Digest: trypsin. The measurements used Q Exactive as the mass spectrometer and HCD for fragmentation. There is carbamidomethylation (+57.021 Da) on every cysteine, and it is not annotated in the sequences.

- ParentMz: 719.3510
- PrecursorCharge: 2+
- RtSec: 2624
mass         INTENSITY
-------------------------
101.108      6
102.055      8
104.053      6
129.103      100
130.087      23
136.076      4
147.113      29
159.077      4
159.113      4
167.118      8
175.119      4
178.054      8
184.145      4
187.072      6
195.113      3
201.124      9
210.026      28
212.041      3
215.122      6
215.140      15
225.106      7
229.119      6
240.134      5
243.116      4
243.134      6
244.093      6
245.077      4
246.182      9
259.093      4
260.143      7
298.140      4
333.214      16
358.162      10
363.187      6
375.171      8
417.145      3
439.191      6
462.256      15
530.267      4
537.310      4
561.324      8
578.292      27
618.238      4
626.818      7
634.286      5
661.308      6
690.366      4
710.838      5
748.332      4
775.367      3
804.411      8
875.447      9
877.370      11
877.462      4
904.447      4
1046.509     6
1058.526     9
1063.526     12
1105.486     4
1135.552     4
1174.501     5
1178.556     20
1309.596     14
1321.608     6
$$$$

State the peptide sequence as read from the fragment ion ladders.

The 2+ precursor ion, m/z 719.3510, has neutral mass 1436.687 Da.

y series read C-terminus first; origin at water plus a proton (19.018):
y1 147.113: +128.095 = K
y2 246.182: +99.069 = V
y3 333.214: +87.032 = S
y4 462.256: +129.042 = E
y5 561.324: +99.068 = V
y6 690.366: +129.042 = E
y7 804.411: +114.045 = N
y8 875.447: +71.036 = A
y10 1063.526: +188.079 = possibly G + M, or S + T
y11 1178.556: +115.030 = D
y12 1309.596: +131.040 = M
From the final y ion to the full peptide (MH+): 128.10 = K

b series read N-terminus first; origin at a proton (1.007):
b2 260.143: +259.136 = possibly K + M
b3 375.171: +115.028 = D
b ion 634.286: +259.115 = possibly C(+57.02) + V, or M + Q
b ion 748.332: +114.046 = N
b ion 877.370: +129.038 = E
b ion 1105.486: +228.116 = possibly D + L/I, or E + V
Remainder from the last b ion to MH+ minus water: 314.20 = a gap, not read here

Together the steps give KMD[188.079 Da]ANEVESVK, with each open stretch written as its mass.

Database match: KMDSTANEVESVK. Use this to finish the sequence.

- ST: calculated 188.080, observed 188.079
The whole peptide comes to 1436.682 Da, against 1436.687 measured.

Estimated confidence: secure
Marked peaks: 129.10 = y1-H2O, 147.11 = y1, 130.09 = y1-NH3, 1178.56 = y11, 333.21 = y3, 462.26 = y4, 1309.60 = y12, 1063.53 = y10, 877.37 = b8, 358.16 = int EVE, 246.18 = y2, 201.12 = int EV-CO, 875.45 = y8, 561.32 = y5, 102.06 = immonium E, 375.17 = b3, 804.41 = y7, 260.14 = b2, 439.19 = b8(2+), 101.11 = a1, 229.12 = int EV, 1046.51 = y10-NH3, 244.09 = int NE, 104.05 = immonium M, 710.84 = p-NH3(2+), 1174.50 = b11-H2O, 634.29 = b6, 243.12 = b2-NH3, 748.33 = b7, 1105.49 = b10, 690.37 = y6